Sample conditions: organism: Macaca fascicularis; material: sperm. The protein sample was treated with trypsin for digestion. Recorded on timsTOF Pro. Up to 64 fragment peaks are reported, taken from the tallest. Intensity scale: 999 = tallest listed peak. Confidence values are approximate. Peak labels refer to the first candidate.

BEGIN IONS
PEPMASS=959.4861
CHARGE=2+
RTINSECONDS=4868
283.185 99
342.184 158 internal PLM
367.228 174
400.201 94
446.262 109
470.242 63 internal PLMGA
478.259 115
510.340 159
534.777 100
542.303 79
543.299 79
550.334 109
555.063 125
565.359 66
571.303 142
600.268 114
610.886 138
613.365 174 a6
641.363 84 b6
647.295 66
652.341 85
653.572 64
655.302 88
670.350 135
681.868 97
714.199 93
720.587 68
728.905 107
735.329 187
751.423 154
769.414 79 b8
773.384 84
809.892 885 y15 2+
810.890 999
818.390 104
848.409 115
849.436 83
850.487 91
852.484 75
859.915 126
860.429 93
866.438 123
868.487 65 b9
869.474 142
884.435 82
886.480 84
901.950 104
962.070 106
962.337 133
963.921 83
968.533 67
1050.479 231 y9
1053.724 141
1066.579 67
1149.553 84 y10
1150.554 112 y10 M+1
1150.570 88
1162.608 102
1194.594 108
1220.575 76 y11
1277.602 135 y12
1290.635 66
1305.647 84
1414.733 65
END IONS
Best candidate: VTVPLMGAVSDLC[Carbamidomethyl]EALSR (high)
Elemental formula: C81H140N22O27S2
Explained intensity: 26%
Cleavages seen: 5 of 17
Measured neutral mass: 1916.958 Da
Order not fixed by the main ion series: V1-V3, P4-M6, S10-R18